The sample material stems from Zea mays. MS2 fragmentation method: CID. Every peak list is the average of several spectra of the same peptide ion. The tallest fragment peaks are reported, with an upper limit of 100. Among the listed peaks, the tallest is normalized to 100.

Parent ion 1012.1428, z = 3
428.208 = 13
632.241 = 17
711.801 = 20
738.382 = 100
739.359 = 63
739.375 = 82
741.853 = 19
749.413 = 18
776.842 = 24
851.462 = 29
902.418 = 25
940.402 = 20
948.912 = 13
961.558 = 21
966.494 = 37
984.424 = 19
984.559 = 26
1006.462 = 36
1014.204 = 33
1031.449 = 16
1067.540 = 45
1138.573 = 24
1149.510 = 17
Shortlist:
1) ALAGDPDVYEC[+57.0215]TFIQSEATDLPFFATR (0.90)
Molecular formula: C136H200N32O45S
Labelled peaks: 738.382: y6+, 851.462: y7+, 966.494: y8+, 1067.540: y9+, 1138.573: y10+, 741.853: y13++, 428.208: b5+, 739.359: b8+, 902.418: b9+, 1031.449: b10+, 1006.462: precursor-NH3+++, 739.375: y6+ M+1